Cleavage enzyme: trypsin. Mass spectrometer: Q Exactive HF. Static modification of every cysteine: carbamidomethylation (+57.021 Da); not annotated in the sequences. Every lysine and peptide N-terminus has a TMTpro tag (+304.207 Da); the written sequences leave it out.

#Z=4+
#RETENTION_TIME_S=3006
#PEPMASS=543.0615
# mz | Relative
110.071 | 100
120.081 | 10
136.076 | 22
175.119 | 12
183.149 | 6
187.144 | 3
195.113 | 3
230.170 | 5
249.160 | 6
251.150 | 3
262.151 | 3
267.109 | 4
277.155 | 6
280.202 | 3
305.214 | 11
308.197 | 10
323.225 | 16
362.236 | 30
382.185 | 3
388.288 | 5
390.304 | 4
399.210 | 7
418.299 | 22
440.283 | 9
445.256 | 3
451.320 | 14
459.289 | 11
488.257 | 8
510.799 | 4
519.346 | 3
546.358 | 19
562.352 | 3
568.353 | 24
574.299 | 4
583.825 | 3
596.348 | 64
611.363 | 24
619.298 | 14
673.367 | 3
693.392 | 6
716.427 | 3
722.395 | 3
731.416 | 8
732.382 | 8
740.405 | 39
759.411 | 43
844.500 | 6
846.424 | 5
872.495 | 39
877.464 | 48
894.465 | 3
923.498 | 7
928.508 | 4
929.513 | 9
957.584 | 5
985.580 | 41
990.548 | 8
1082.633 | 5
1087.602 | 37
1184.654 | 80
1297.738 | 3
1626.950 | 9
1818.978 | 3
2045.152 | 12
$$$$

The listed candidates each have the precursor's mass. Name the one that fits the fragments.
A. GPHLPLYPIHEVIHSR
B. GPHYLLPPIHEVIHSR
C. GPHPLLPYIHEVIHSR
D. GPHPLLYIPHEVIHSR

Answer: B
Tally of matched b and y ions: 12 for A, 17 for B, 11 for C and 12 for D.

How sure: 0.99
Identified fragments:
y1 +R	175.12
y2 +S	262.15
y3 +H	399.21
y5 +VI	611.36
y6 +E	740.41
y7 +H	877.46
y8 +I	990.55
y9 +P	1087.60
y10 +P	1184.65
y11 +L	1297.74
b1 +G	362.24
b2 +P	459.29
b3 +H	596.35
b4 +Y	759.41
b5 +L	872.50
b6 +L	985.58
b7 +P	1082.63
y3-NH3	382.19
y6-H2O	722.40
y10-H2O²⁺	583.83
a3	568.35
a4	731.42
a5	844.50
a6	957.58
internal PP	195.11
internal YL-CO	249.16
internal IH	251.15
internal HE	267.11
internal YL	277.16
internal LPP	308.20
internal PPIH	445.26
internal PPIHE	574.30
internal PPIHEV	673.37
imm(H)	110.07
imm(Y)	136.08
tag ion	305.21